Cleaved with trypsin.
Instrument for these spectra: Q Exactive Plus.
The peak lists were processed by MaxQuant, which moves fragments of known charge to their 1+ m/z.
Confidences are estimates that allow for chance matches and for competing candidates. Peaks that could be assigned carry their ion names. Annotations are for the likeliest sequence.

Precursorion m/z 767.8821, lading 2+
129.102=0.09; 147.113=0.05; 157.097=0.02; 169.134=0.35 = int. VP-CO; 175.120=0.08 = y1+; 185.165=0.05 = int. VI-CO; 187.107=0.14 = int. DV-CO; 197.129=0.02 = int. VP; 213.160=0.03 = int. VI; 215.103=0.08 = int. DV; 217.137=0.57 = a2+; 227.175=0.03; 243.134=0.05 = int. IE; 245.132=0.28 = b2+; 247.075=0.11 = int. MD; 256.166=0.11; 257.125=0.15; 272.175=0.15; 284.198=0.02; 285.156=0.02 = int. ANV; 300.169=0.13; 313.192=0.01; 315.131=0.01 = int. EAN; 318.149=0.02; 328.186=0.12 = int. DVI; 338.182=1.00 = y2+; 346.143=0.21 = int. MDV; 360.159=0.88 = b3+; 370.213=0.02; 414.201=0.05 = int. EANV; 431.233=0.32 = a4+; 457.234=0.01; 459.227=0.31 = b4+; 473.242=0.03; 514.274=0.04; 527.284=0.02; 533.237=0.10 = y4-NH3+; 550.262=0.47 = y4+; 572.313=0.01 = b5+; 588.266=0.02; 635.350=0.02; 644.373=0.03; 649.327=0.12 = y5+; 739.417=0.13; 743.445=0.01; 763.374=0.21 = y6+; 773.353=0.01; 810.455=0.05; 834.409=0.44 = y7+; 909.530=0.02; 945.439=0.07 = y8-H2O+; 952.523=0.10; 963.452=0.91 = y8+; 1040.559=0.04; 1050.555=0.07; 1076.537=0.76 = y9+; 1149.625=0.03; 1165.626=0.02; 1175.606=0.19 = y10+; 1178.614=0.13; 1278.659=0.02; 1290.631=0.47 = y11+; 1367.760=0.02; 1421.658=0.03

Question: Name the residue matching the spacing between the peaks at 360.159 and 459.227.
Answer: The separation is 99.068, consistent with valine (V) at residue mass 99.068.

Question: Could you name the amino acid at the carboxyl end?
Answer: The residue is arginine (R).

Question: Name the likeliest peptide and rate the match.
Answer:
1) IMDVIEANVPDYR (99%)

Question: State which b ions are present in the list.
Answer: b2, b3, b4 and b5.

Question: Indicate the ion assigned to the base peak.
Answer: The annotation at m/z 338.182 is y2+, which stands for the last 2 residues (YR), charge 1+.

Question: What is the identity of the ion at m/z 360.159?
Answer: The signal at m/z 360.159 is annotated b3+: the first 3 residues (IMD), charge 1+.

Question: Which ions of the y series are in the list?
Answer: y1, y2, y4, y5, y6, y7, y8, y9, y10 and y11.